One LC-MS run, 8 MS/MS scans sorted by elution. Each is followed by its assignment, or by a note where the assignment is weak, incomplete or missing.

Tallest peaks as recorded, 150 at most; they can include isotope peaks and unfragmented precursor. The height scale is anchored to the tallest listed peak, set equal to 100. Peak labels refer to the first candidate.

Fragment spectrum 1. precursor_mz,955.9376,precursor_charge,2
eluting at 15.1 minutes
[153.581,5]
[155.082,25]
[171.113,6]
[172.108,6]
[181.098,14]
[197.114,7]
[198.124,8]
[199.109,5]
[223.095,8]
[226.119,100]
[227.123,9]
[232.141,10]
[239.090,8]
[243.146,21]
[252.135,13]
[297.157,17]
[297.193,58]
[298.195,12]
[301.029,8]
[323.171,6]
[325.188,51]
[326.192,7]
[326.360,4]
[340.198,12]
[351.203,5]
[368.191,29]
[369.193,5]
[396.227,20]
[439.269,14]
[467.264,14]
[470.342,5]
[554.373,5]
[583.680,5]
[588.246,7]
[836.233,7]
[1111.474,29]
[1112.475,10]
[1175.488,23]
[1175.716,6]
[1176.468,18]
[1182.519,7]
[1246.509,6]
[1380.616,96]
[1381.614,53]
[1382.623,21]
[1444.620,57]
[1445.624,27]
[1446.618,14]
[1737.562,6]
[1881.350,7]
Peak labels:
y_2 +GR: 232.141
y_12: 1175.488
y_12^2: 588.246
y_13 +A: 1246.509
y_15 +PT: 1444.620
b_4: 297.157
b_5 +A: 368.191
b_6 +V: 467.264
y_12-CH4SO: 1111.474
y_13-CH4SO: 1182.519
y_15-CH4SO: 1380.616
a_5: 340.198
a_6: 439.269
internal-APG: 226.119
internal-PGAV: 325.188
internal-APG 13C: 227.123
internal-PGAV 13C: 326.192
b_5 13C: 369.193
y_12-CH4SO 13C: 1112.475
y_15-CH4SO 13C: 1381.614
y_15-CH4SO 13C2: 1382.623
y_15 13C: 1445.624
y_15 13C2: 1446.618
Rank 1: AAPGAVPTAPD[Dehydrated]GM[Oxidation]NASGSEGR - less likely, 25%; AAPGAVPTAPDGM[Oxidation]NASGSE[Dehydrated]GR - less likely, 5%
These differ only in where the modification sits.

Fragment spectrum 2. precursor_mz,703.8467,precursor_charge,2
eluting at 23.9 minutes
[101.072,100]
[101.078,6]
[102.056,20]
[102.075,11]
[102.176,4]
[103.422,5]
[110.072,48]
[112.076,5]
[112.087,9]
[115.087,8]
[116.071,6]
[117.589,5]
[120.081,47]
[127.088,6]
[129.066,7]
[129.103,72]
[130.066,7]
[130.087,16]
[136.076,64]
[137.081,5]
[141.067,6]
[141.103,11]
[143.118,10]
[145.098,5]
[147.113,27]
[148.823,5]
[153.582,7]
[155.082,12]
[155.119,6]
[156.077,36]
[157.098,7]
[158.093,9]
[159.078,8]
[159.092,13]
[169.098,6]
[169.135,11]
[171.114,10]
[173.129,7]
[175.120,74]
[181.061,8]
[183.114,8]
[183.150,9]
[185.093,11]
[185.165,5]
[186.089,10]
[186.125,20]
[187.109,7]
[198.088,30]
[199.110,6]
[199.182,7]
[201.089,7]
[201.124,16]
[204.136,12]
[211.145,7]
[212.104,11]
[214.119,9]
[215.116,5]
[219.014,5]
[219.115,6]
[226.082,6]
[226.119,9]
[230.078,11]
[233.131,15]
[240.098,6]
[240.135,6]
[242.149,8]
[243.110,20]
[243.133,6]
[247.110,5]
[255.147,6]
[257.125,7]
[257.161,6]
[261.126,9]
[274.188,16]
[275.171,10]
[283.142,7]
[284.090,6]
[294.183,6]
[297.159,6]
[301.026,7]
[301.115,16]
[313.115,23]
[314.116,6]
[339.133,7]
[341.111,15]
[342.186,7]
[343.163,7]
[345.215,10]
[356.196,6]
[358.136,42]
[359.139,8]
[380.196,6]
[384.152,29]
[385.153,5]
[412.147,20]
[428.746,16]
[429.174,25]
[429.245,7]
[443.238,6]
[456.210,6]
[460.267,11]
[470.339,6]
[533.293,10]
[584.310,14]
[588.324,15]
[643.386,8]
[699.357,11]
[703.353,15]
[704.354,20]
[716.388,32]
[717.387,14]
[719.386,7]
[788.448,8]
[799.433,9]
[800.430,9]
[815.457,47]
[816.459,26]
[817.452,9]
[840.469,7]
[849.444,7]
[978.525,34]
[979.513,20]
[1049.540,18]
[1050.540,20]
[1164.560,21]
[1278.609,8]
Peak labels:
y_1 +R: 175.120
y_2 +V: 274.188
y_3 +W: 460.267
y_4 +Q: 588.324
y_5 +Q: 716.388
y_6 +V: 815.457
y_7 +Y: 978.525
y_8 +A: 1049.540
y_9 +D: 1164.560
y_10 +N: 1278.609
b_1 +[Carbamidomethyl]-A: 129.066
b_2 +N: 243.110
b_3 +D: 358.136
b_4 +A: 429.174
y_1-NH3: 158.093
y_2-NH3: 257.161
y_3-NH3: 443.238
y_5-NH3: 699.357
b_2-NH3: 226.082
b_3-NH3: 341.111
b_4-NH3: 412.147
a_1: 101.072
a_2: 215.116
internal-NDA: 301.115
internal-VQQ: 356.196
immonium R-NH3: 112.087
immonium Y: 136.076
immonium W: 159.092
a_1 13C: 102.075
immonium Y 13C: 137.081
b_3 13C: 359.139
y_5 13C: 717.387
y_6 13C: 816.459
y_8 13C: 1050.540
Rank 1: [Carbamidomethyl]-ANDAYVQQWVR - highly likely, 85%
Calculated monoisotopic mass: 1405.6739 Da; Explained intensity: 42%; Organism: Nitrospira moscoviensis

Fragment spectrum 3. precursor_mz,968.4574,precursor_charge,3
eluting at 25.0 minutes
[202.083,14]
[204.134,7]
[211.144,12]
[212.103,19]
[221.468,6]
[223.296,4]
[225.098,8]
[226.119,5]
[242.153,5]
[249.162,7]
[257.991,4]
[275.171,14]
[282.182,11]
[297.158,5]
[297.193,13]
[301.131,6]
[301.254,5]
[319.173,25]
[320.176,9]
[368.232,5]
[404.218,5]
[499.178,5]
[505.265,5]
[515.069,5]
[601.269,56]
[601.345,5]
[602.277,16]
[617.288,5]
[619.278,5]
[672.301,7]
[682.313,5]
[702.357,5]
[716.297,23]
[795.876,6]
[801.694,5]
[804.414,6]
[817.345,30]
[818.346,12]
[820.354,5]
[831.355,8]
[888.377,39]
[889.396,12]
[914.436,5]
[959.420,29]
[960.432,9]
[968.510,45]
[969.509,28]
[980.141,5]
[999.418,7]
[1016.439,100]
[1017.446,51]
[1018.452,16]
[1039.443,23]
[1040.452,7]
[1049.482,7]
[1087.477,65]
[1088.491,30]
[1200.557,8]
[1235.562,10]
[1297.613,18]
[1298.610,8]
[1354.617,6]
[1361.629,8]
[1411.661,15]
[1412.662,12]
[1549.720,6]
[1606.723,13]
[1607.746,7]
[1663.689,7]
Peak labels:
y_3 +GSR: 319.173
y_6 +GQD: 619.278
y_7 +N[Ammonia-loss]: 716.297
y_8 +T: 817.345
y_9 +A: 888.377
y_10 +A: 959.420
y_11 +G: 1016.439
y_12 +A: 1087.477
y_13 +I: 1200.557
y_14 +P: 1297.613
y_15 +G: 1354.617
y_16 +G: 1411.661
b_2 +NS: 202.083
b_10: 1039.443
b_12 +PV: 1235.562
b_16: 1549.720
b_17 +G: 1606.723
y_6-H2O: 601.269
y_11-NH3: 999.418
internal-PI: 211.144
internal-GGP: 212.103
internal-HS: 225.098
internal-PIA: 282.182
y_3 13C: 320.176
y_6-H2O 13C: 602.277
y_8 13C: 818.346
y_10 13C: 960.432
y_11 13C: 1017.446
y_11 13C2: 1018.452
b_10 13C: 1040.452
y_14 13C: 1298.610
y_16 13C: 1412.662
Rank 1: NSEGDLAQHSPVGSLGGPIAGAATN[Ammonia-loss]GQDGSR - more likely than not, 75%

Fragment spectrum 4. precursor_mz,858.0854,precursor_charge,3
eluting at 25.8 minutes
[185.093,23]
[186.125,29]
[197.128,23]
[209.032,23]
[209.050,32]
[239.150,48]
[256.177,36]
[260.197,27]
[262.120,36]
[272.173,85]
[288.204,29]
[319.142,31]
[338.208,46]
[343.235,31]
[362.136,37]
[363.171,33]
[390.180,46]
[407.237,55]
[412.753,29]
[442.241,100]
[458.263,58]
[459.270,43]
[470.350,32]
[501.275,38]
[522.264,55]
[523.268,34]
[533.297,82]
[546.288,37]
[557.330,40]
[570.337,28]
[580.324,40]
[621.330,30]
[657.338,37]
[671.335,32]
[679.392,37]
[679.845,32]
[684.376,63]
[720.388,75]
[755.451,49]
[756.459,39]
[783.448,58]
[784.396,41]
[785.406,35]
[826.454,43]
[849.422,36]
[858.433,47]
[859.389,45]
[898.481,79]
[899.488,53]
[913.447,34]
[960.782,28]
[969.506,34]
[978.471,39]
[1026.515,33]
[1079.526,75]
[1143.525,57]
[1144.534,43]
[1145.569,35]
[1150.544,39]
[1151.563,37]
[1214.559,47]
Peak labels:
y_2 +IK: 260.197
y_3 +M[Oxidation]: 407.237
y_4 +D: 522.264
y_5 +V: 621.330
y_6 +Y: 784.396
y_7 +E: 913.447
y_9 +TE: 1143.525
y_10 +A: 1214.559
b_2 +VR: 256.177
b_4 +AD: 442.241
b_5 +K: 570.337
b_6 +N: 684.376
b_7 +V: 783.448
b_8 +N[Deamidated]: 898.481
b_9 +A: 969.506
b_13^2: 679.845
y_3-CH4SO: 343.235
y_4-CH4SO: 458.263
y_5-CH4SO: 557.330
y_9-CH4SO: 1079.526
y_21-NH3^2: 1150.544
b_2-NH3: 239.150
b_13-NH3^2: 671.335
a_7: 755.451
internal-FN: 262.120
internal-GFN: 319.142
internal-VDM[Oxidation]: 362.136
internal-AGFN: 390.180
y_4 13C: 523.268
a_7 13C: 756.459
y_6 13C: 785.406
b_8 13C: 899.488
y_9 13C: 1144.534
Rank 1: VRADKNVN[Deamidated]AGFNAATEEYVDM[Oxidation]IK - highly likely, 95%
Calculated monoisotopic mass: 2571.2275 Da; Explained intensity: 57%; Organism: Nitrospira moscoviensis

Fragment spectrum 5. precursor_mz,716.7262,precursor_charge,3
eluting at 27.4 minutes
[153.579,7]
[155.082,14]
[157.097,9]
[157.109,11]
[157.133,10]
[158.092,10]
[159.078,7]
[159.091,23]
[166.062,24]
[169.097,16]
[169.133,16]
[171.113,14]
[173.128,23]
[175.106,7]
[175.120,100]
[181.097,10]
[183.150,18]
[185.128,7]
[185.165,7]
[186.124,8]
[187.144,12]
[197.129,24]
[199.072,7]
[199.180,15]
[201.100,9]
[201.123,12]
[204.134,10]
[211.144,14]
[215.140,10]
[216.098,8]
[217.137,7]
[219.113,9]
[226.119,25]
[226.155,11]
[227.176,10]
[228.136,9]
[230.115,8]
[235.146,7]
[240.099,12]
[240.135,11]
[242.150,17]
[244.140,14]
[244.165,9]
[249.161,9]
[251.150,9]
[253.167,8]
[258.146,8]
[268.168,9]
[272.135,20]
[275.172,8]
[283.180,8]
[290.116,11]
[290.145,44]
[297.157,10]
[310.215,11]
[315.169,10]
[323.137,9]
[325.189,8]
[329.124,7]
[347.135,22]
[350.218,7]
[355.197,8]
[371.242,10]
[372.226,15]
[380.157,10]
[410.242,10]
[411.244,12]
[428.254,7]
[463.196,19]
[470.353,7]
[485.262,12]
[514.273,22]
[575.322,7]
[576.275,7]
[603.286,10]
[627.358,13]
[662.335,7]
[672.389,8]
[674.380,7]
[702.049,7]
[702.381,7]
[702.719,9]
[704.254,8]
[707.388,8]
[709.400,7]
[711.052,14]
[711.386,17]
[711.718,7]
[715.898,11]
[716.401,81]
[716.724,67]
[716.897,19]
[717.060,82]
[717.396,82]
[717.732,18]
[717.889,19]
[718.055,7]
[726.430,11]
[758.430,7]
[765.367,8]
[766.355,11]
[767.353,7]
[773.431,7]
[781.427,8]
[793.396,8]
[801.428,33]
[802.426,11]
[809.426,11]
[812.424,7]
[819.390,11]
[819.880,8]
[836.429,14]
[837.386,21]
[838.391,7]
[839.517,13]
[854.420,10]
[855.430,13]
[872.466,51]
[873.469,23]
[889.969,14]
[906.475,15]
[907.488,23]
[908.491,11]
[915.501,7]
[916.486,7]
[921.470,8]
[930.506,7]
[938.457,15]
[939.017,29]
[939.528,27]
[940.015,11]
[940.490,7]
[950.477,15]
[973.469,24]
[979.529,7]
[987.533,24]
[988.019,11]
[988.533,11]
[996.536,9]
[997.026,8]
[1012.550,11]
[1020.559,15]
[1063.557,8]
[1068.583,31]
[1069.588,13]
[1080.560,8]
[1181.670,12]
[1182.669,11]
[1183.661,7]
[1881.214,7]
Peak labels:
y_1 +R: 175.120
y_2 +N[Deamidated]: 290.145
y_7: 854.420
y_12^2: 674.380
y_14^2 +FE: 812.424
y_18^2: 996.536
b_3 +RLT: 371.242
b_3^2: 186.124
b_6 +PGF: 672.389
b_7 +E: 801.428
b_8 +A: 872.466
b_9^2 +P: 485.262
b_10 +V: 1068.583
b_11 +L: 1181.670
b_18^2: 987.533
y_1-H2O: 157.109
y_1-NH3: 158.092
y_2-H2O: 272.135
y_5-NH3: 603.286
y_6-H2O: 765.367
y_6-NH3: 766.355
y_7-NH3: 837.386
y_8-NH3: 950.477
y_9-NH3: 1063.557
y_18-NH3^2: 988.019
b_2-NH3: 253.167
b_8-NH3: 855.430
a_7: 773.431
precursor-NH3^3: 711.052
precursor^3: 716.724
internal-APV: 268.168
internal-PVL: 310.215
precursor-NH3^3 13C: 711.386
precursor-NH3^3 13C2: 711.718
precursor^3 13C: 717.060
precursor^3 13C2: 717.396
precursor^3 13C3: 717.732
y_6-NH3 13C: 767.353
b_7 13C: 802.426
y_7-NH3 13C: 838.391
b_8 13C: 873.469
b_10 13C: 1069.588
b_11 13C: 1182.669
Rank 1: RLTPGFEAPVLLAYSSRN[Deamidated]R - highly likely, 90%
Calculated monoisotopic mass: 2147.1487 Da; Explained intensity: 41%; Organism: Nitrospira moscoviensis

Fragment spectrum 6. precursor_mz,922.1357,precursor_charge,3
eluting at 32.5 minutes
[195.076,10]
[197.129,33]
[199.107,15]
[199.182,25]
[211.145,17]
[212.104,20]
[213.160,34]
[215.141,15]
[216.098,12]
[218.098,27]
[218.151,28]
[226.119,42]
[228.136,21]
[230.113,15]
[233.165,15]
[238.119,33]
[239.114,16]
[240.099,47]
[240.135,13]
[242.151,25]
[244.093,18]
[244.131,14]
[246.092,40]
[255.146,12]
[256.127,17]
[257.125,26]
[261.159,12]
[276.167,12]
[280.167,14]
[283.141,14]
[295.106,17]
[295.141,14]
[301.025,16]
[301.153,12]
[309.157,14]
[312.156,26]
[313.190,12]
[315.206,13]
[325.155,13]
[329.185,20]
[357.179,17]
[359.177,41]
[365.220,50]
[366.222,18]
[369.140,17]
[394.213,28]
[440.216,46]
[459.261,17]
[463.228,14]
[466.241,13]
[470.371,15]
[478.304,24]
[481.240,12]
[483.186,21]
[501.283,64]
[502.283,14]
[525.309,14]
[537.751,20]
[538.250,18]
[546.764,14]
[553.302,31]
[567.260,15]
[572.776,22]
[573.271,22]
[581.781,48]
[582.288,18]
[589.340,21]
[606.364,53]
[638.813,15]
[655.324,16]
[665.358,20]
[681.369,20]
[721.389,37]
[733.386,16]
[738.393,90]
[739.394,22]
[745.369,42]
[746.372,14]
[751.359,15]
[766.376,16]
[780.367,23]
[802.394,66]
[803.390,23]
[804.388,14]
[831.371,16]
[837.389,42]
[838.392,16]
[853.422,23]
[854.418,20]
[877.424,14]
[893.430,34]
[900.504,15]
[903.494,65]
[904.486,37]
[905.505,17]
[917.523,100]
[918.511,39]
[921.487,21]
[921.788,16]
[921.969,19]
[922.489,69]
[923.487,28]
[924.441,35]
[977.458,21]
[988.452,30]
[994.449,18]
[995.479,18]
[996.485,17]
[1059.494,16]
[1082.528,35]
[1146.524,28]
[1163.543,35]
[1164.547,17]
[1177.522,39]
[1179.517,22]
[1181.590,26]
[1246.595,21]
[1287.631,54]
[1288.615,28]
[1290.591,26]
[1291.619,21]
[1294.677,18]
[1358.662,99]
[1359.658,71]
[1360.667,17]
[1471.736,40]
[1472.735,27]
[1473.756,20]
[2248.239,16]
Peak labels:
y_2 +AK: 218.151
y_3 +F: 365.220
y_4 +I: 478.304
y_5 +Q: 606.364
y_6 +D: 721.389
y_8^2 +PV: 459.261
y_12: 1287.631
y_13 +A: 1358.662
y_14 +L: 1471.736
b_2 +QQ: 257.125
b_19^2: 924.441
y_5-NH3: 589.340
b_2-H2O: 239.114
b_2-NH3: 240.099
b_3-NH3: 369.140
b_4-H2O: 483.186
b_12-NH3: 1163.543
b_12-H2O^2: 581.781
b_13-NH3^2: 638.813
internal-ASA-H2O: 212.104
internal-PAG: 226.119
internal-ASA: 230.113
internal-PVD: 312.156
internal-DQI: 357.179
internal-PAGPA: 394.213
internal-PVDQ: 440.216
internal-PAGPAS: 481.240
internal-PVDQI: 553.302
y_3 13C: 366.222
b_12-H2O^2 13C: 582.288
b_12-NH3 13C: 1164.547
y_13 13C: 1359.658
y_13 13C2: 1360.667
y_14 13C: 1472.735
Rank 1: QQEDKPAGPASALLAD[Dehydrated]GSEPVDQIFAK - less likely, 30%; QQEDKPAGPASALLADGSE[Dehydrated]PVDQIFAK - less likely, 5%
These differ only in where the modification sits.

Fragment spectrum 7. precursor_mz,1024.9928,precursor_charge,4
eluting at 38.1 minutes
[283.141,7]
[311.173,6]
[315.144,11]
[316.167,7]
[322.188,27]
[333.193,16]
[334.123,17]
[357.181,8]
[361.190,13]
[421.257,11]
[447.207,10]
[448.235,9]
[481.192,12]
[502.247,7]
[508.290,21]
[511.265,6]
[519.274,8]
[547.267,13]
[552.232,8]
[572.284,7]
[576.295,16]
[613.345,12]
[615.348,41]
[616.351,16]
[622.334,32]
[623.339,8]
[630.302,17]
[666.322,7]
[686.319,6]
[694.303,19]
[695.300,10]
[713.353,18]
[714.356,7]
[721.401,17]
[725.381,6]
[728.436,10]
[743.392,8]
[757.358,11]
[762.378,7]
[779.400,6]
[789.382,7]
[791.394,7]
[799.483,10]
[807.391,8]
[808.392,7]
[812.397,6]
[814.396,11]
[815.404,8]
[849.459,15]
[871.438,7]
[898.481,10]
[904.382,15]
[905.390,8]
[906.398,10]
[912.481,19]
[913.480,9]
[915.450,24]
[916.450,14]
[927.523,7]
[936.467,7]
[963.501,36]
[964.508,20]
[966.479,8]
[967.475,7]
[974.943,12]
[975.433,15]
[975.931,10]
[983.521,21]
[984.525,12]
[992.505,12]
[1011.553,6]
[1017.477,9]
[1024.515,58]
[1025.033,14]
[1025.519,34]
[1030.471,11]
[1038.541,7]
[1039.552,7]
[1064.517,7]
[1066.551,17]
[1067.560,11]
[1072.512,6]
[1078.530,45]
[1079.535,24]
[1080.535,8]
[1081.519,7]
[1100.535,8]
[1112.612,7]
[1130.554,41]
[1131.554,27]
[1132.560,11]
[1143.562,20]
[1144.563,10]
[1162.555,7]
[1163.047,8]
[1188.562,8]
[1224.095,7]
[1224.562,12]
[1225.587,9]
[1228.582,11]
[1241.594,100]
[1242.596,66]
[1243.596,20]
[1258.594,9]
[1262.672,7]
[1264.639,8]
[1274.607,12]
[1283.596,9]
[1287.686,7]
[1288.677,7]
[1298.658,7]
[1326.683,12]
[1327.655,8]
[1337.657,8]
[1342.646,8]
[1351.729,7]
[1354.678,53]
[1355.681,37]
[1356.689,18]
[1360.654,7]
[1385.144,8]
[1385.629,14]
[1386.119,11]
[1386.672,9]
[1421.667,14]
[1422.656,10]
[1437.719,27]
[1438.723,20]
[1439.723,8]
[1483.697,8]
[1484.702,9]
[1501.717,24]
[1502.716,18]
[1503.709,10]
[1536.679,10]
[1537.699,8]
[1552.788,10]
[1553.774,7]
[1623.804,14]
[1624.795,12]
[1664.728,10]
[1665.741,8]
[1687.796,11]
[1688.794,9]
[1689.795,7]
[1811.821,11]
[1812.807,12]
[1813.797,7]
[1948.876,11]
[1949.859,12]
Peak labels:
y_3 +IC[Carbamidomethyl]R: 448.235
y_4 +Q: 576.295
y_5 +H: 713.353
y_5^2: 357.181
y_6 +T: 814.396
y_7 +T: 915.450
y_8 +D: 1030.471
y_9 +L: 1143.562
y_9^2: 572.284
y_10 +D: 1258.594
y_11 +Y: 1421.667
y_12 +D: 1536.679
y_13 +Q: 1664.728
y_14 +F: 1811.821
y_14^2: 906.398
y_15 +H: 1948.876
y_15^2: 974.943
y_18^2 +YLV: 1162.555
y_21^2 +WQM: 1385.144
b_8: 912.481
b_9 +A: 983.521
b_10 +M[Oxidation]: 1130.554
b_12 +PV: 1326.683
b_22^2: 1337.657
y_17-NH3^2: 1072.512
y_20-NH3^2: 1283.596
b_9-NH3: 966.479
b_10-CH4SO: 1066.551
b_12-CH4SO: 1262.672
b_14-NH3: 1623.804
b_14-NH3^2: 812.397
internal-PVWQ: 511.265
y_5 13C: 714.356
y_6 13C: 815.404
b_8 13C: 913.480
y_7 13C: 916.450
b_9-NH3 13C: 967.475
b_9 13C: 984.525
b_10-CH4SO 13C: 1067.560
b_10 13C: 1131.554
b_10 13C2: 1132.560
y_9 13C: 1144.563
y_18^2 13C: 1163.047
b_14-NH3 13C: 1624.795
y_13 13C: 1665.741
Rank 1: LLN[Deamidated]GREIDAM[Oxidation]PVWQMYLVHFQDYDLDTTHQIC[Carbamidomethyl]R at M+2 - highly likely, 90%
Calculated monoisotopic mass: 4093.9125 Da; Explained intensity: 26%; Organism: Nitrospira moscoviensis

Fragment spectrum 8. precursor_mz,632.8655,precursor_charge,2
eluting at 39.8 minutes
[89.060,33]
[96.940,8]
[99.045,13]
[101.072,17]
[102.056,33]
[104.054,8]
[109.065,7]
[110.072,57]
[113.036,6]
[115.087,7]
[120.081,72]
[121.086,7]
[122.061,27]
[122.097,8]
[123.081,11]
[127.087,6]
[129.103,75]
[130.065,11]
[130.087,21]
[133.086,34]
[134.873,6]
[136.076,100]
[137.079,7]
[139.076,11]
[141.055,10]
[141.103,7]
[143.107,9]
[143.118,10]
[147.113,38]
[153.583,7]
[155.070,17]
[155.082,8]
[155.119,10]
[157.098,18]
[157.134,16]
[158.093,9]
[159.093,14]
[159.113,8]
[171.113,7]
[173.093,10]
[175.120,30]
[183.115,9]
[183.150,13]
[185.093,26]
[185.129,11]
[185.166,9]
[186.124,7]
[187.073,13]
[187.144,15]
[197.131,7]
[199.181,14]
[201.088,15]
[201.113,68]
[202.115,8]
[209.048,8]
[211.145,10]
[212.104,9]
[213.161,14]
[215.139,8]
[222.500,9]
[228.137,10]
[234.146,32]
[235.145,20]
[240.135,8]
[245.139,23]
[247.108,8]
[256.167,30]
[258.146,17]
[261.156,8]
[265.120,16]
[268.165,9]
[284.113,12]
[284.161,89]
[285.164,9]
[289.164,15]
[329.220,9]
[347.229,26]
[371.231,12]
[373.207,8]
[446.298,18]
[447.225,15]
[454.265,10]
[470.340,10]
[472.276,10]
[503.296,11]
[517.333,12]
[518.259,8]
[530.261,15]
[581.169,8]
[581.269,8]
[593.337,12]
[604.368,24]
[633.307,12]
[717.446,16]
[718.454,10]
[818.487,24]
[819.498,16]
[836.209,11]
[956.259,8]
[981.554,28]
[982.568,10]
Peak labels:
y_1 +K: 147.113
y_2 +S: 234.146
y_3 +L: 347.229
y_4 +V: 446.298
y_5 +A: 517.333
y_6 +S: 604.368
y_7 +L: 717.446
y_8 +T: 818.487
y_9 +Y: 981.554
b_2 +[Formyl]-GV: 185.093
b_3 +V: 284.161
b_4 +Y: 447.225
y_1-H2O: 129.103
y_1-NH3: 130.087
y_3-H2O: 329.220
b_5-H2O: 530.261
a_2: 157.098
a_3: 256.167
internal-SAV-H2O: 240.135
internal-SAV: 258.146
internal-LSAV: 371.231
internal-TLSA: 373.207
immonium Y: 136.076
immonium Y 13C: 137.079
b_3 13C: 285.164
y_7 13C: 718.454
y_8 13C: 819.498
Rank 1: [Formyl]-GVVYTLSAVLSK - highly likely, 90%
Calculated monoisotopic mass: 1263.7075 Da; Explained intensity: 40%; Organism: Nitrospira moscoviensis

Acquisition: Biological source: Nitrospira moscoviensis. Recorded for this sample: strain: M-1; genome: NZ_CP011801.1; material: cells; medium: NOB mineral salts medium with nitrite; setting: membrane bioreactor, steady state; extract: membrane protein fraction (DDM solubilised). Enzymatic digestion was performed using trypsin. Instrument | Q Exactive.